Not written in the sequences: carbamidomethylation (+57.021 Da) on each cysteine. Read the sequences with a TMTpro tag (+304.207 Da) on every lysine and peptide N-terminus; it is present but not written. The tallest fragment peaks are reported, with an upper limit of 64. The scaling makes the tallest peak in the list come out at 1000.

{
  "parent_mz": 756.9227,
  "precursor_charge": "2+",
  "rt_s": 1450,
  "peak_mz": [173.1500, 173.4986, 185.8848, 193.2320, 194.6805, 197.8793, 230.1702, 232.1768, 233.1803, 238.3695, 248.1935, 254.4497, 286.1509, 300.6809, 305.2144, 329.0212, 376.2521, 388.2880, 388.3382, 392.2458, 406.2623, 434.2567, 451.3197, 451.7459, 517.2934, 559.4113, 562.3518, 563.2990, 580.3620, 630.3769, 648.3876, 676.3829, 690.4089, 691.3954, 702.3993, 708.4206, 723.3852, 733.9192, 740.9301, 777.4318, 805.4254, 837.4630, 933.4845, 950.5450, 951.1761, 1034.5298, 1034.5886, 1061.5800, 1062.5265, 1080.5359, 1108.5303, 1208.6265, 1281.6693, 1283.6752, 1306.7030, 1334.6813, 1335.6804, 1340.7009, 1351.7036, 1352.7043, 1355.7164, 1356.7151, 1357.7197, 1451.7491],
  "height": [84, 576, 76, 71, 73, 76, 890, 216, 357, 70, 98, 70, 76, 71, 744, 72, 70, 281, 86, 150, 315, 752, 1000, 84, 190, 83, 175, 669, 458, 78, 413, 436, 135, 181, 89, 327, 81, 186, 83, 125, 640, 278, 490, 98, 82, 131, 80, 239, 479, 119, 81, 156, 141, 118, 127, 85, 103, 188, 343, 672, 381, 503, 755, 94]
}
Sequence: EELEQEK
Probability: 0.40
Other contenders: ELEEQEK, 0.30; something unlisted, 0.30
These differ by one swap of neighbours.
Ions assigned for the leading candidate: 305.2144 (cleaved tag) | 406.2623 (a1) | 434.2567 (b1) | 451.3197 (y1) | 562.3518 (y2-H2O) | 563.2990 (b2) | 580.3620 (y2) | 648.3876 (a3) | 676.3829 (b3) | 690.4089 (y3-H2O) | 691.3954 (y3-NH3) | 708.4206 (y3) | 777.4318 (a4) | 805.4254 (b4) | 837.4630 (y4) | 933.4845 (b5) | 950.5450 (y5) | 1034.5298 (a6) | 1061.5800 (y6-H2O) | 1062.5265 (b6)

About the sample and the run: The sample under study is from Rattus norvegicus. Sample conditions: material: whole brain. Enzyme used for proteolysis: trypsin. Instrument and fragmentation method: Orbitrap Fusion, HCD.